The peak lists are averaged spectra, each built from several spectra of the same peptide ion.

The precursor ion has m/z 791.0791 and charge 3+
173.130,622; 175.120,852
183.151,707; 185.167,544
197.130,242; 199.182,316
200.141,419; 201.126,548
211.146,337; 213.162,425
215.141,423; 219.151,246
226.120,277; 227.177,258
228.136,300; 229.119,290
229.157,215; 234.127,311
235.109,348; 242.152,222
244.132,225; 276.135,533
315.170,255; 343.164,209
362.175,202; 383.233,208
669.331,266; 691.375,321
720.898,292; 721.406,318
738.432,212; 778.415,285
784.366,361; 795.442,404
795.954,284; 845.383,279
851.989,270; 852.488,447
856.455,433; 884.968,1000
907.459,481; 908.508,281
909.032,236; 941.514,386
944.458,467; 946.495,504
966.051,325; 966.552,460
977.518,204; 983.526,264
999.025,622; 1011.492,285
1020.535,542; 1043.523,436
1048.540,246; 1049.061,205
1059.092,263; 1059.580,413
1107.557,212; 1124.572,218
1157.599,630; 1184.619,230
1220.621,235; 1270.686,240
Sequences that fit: {"GAFVDLGGVDGLLHITDMAWKR": "99%"}
PTMs: none; Elemental formula: C107H167N29O30S; Monoisotopic mass: 2370.2154 Da; Intensity explained: 33%; Protein match: Small ribosomal subunit protein bS1 (rpsA, P0AG67); Order not fixed by the main ion series: G1-F3, G8-V9, G11-L12, T16-D17, M18-K21
Explained peaks:
884.968	y(16) 2+
175.120	y(1)
1157.599	y(9)
999.025	y(18) 2+
1020.535	y(8)
276.135	b(3)
907.459	y(7)
856.455	y(15) 2+
941.514	y(17) 2+
691.375	y(5)
721.406	y(12) 2+ iso1
228.136	int LGG
720.898	y(12) 2+
778.415	y(13) 2+
1270.686	y(10)
343.164	int DLGG
362.175	int FVD

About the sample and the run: This one is from Escherichia coli. Tandem mass spectra were obtained by HCD.